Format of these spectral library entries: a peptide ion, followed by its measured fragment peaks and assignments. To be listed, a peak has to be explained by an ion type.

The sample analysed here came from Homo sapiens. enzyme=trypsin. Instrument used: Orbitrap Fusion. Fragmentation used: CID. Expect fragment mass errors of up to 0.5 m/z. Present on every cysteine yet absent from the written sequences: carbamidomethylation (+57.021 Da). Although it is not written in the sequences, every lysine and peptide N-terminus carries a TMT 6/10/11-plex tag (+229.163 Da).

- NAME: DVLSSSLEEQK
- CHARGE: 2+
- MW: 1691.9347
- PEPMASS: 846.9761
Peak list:
838.2 999 (prec-H2O++)
1136.7 942 (y8)
1060.8 711 (b8)
762.6 649 (y4)
1049.6 557 (y7)
818.6 525 (b6)
633.4 462 (y3)
376.3 440 (y1)
557.3 425 (b3)
1189.8 424 (b9)
345.2 418 (b1)
800.5 316 (b6-H2O)
1317.7 311 (b10)
1348.7 274 (y10)
504.3 273 (y2)
1249.6 273 (y9)
962.8 259 (y6)
444.3 243 (b2)
1137.7 231 (y8 iso1)
931.6 219 (b7)
Match probability: 0.99

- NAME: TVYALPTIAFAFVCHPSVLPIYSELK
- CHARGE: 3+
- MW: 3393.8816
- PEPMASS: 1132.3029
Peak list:
1475.0 999 (y11)
1078.8 720 (y7)
777.6 699 (b5)
1159.6 396 (b19++)
580.5 391 (b9++)
778.5 341 (b5 iso1)
689.7 335 (y10++ or b11++)
664.5 325 (b4)
1191.8 278 (y8)
1102.8 261 (b18++)
961.4 242 (b15++)
1377.9 218 (y10 or b11)
1192.8 217 (y8 iso1)
1088.8 207 (b8)
1089.8 170 (b8 iso1)
665.5 150 (b4 iso1)
593.4 139 (b3)
1625.0 105 (b13 iso1)
1306.9 103 (b10)
1290.9 102 (y9)
868.6 102 (y5)
1623.9 102 (b13)
1612.0 101 (y12)
957.6 101 (b7-H2O)
1009.9 97 (y15++ or b16++)
Match probability: 0.99